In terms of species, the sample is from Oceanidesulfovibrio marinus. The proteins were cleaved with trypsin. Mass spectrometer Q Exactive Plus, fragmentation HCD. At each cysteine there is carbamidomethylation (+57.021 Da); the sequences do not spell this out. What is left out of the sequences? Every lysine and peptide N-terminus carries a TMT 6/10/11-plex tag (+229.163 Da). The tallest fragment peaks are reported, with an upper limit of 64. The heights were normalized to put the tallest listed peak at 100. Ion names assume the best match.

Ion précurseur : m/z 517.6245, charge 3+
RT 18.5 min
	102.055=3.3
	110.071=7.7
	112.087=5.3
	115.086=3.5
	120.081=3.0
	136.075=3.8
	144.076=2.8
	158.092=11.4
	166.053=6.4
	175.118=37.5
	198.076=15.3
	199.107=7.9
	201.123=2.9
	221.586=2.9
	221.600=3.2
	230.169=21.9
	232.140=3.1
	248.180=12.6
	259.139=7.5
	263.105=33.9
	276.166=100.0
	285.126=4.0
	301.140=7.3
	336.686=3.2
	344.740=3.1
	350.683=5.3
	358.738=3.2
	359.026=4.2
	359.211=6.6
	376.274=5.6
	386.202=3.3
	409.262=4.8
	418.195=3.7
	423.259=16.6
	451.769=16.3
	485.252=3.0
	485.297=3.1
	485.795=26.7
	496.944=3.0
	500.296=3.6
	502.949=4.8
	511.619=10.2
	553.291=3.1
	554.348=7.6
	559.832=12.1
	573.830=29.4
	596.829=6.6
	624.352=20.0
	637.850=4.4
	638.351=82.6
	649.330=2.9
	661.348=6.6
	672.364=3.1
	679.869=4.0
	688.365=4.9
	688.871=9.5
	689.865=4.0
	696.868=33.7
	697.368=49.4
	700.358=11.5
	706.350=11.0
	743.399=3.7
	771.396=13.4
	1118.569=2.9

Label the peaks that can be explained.
y1 +R at 175.12, y2 +T at 276.17, y5 +PFE at 649.33, y6 +G at 706.35, y7(2+) +E at 418.20, y8(2+) +K at 596.83, b1 +E at 359.21, b2(2+) +K at 358.74, b3(2+) +E at 423.26, b4(2+) +G at 451.77, b5(2+) +P at 500.30, b6(2+) +F at 573.83, b7(2+) +E at 638.35, b8(2+) +T at 688.87, y1-NH3 at 158.09, y2-NH3 at 259.14, b8-H2O(2+) at 679.87, prec-H2O(3+) at 511.62, imm E at 102.06, imm R-NH3 at 112.09, imm F at 120.08, whole tag at 230.17

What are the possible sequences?
EKEGPFETR
Conf.: very high, 99%

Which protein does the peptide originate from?
4Fe-4S dicluster domain-containing protein (E8L03_11885, A0ABX6NG82), residues 273 to 281 (not unique: other genes encoding it, 1).

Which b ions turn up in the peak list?
b1, b2, b3, b4, b5, b6, b7 and b8.

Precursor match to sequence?
The m/z should be 517.6241 in theory, so the error is +0.7 ppm.

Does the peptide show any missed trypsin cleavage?
1, C-terminal to K2.